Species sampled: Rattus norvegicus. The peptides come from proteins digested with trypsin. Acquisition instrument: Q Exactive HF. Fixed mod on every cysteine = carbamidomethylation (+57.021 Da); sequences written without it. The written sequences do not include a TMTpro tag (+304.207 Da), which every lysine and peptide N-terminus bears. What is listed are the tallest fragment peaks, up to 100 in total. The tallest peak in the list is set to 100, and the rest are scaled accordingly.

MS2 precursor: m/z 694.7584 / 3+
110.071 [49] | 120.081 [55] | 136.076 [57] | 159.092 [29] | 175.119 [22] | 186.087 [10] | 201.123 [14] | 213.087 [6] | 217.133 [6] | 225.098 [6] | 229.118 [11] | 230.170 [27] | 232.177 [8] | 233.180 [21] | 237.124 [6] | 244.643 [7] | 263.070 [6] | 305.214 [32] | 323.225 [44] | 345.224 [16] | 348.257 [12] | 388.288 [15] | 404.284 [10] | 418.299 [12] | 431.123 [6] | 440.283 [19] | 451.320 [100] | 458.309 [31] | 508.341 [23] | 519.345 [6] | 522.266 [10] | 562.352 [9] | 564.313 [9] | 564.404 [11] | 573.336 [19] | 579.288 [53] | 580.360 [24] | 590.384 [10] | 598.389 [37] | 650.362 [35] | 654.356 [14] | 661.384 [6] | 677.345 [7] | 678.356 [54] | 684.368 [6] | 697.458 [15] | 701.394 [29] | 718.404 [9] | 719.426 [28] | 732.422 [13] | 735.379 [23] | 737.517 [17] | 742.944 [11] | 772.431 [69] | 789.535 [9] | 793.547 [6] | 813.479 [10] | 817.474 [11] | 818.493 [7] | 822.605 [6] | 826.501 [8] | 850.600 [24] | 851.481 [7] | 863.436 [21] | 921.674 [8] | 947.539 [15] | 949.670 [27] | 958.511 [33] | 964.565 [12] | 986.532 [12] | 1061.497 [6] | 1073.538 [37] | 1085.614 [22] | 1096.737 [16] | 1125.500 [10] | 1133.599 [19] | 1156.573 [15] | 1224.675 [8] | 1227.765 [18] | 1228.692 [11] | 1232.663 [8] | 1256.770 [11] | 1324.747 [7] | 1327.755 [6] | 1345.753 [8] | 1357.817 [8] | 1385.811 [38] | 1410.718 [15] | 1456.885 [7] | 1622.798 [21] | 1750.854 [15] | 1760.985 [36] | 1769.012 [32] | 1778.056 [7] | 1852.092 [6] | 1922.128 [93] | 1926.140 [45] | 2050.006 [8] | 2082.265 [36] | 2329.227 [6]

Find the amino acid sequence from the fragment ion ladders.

Converting the precursor at m/z 694.7584 (3+) to neutral mass gives 2081.253 Da.

y ladder (C-terminus first), start = water + proton (19.018):
y1 451.320: +432.302 = K(+304.21)
y2 598.389: +147.069 = F
y3 697.458: +99.069 = V
y4 826.501: +129.043 = E
y5 986.532: +160.031 = C(+57.02)
y6 1133.599: +147.067 = F
y7 1232.663: +99.064 = V
y8 1345.753: +113.090 = L/I
Delta mass, final y ion to intact peptide (MH+): 736.51 = K(+304.21) with the terminal +304.21

b ions in order from the N-terminus, measured from a proton (1.007):
b1 737.517: +736.510 = K(+304.21) with the terminal +304.21
b2 850.600: +113.083 = L/I
b3 949.670: +99.070 = V
b4 1096.737: +147.067 = F
b5 1256.770: +160.033 = C(+57.02)
b6 1385.811: +129.041 = E
From the final b ion to the whole peptide (MH+ minus water): 678.44 = residues left unassigned

The matching sequence is KLVFCEVFK, which has a calculated mass of 2081.253 Da. These steps cannot tell L from I.

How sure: 99%
Peak labels:
120.081: imm(F)
305.214: intact tag
451.320: y1
598.389: y2
697.458: y3
737.517: b1
742.944: b7(2+)
822.605: a2
826.501: y4
850.600: b2
921.674: a3
949.670: b3
986.532: y5
1096.737: b4
1133.599: y6
1232.663: y7
1256.770: b5
1345.753: y8
1357.817: a6
1385.811: b6
2082.265: precursor